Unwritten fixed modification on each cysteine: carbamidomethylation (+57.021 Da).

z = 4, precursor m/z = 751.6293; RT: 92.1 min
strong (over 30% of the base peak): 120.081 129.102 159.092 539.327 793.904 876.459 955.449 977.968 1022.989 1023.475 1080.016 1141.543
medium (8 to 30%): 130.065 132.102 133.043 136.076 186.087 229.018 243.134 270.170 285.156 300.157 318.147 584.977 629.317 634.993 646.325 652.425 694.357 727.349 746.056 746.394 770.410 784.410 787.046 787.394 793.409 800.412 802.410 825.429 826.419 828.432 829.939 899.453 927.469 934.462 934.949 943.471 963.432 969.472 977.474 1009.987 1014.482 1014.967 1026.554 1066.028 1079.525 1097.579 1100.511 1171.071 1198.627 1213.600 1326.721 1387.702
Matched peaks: y1+ +L at 132.102 | b12+ at 1387.702 | b12++ at 694.357 | b14++ +PT at 793.409 | b16++ +PD at 899.453 | b18++ +SC at 1022.989 | b19++ +I at 1079.525 | y2-NH3+ at 243.134 | y3-NH3+ at 300.157 | b14-H2O++ at 784.410 | b17-NH3++ at 934.462 | b21-NH3++ at 1171.071 | C(cam) immonium at 133.043 | b14++ isotope at 793.904
Proposed peptide: KIQHSITAQDHQPTPDSCIISMVVGQL - 60% / anything else - 40%
Precursor neutral mass: 3002.488 Da

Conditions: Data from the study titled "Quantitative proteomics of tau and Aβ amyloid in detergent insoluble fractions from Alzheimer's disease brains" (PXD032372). The specimen is from Homo sapiens. Experimental condition: material: frontal cortex; clinical group: Alzheimer's disease. Enzymatic digestion was performed using Lys-N. Tandem mass spectra were obtained on Orbitrap Eclipse by means of HCD fragmentation.